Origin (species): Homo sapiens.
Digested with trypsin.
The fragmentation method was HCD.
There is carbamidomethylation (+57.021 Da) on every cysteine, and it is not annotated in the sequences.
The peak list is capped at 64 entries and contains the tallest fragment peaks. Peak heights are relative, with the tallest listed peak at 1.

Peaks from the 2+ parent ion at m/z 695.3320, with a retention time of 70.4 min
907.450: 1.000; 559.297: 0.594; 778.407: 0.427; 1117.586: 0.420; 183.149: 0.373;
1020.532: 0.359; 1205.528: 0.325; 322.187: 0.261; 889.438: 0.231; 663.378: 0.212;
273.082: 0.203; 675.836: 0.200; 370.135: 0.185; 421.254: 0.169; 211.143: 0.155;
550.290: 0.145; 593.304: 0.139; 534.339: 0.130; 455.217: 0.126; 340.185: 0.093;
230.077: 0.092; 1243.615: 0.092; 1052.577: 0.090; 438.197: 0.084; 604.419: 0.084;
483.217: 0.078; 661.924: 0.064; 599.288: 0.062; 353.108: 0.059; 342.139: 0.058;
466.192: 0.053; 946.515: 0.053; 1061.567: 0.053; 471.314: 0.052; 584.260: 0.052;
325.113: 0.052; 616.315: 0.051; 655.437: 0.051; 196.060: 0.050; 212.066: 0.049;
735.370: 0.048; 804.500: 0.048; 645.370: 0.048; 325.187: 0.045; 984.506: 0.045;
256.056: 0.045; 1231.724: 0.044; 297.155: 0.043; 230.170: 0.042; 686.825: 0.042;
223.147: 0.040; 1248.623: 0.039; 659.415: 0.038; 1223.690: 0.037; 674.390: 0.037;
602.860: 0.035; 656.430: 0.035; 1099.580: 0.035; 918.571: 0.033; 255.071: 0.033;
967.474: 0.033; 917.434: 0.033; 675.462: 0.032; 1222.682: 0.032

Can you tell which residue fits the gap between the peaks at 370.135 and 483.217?
The observed gap, 113.082, agrees with the residue mass of leucine or isoleucine (L/I), 113.084.

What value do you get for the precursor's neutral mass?
Computed: 1388.649 Da. Method: (m/z − 1.00728) × 2.

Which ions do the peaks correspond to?
183.149 int PI-CO
211.143 int PI
255.071 b2-H2O
256.056 b2-NH3
273.082 b2
322.187 y2
325.187 int NPI
340.185 int PIE
342.139 a3
353.108 b3-NH3
370.135 b3
421.254 y3
466.192 b4-NH3
483.217 b4
534.339 y4
550.290 y9-H2O++
559.297 y9++
616.315 y10++
645.370 y5-H2O
663.378 y5
686.825 prec-NH3++
778.407 y6
889.438 y7-H2O
907.450 y7
1020.532 y8
1099.580 y9-H2O
1117.586 y9

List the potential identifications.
{"(+43.01)-DNPIEDELVFR": "99%"}

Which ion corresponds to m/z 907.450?
Ion y7 is the peak at m/z 907.450: the last 7 residues (EDELVFR), charge 1+.

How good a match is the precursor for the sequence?
The error is -5.6 ppm relative to the theoretical m/z of 695.3359.

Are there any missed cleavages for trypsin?
None present.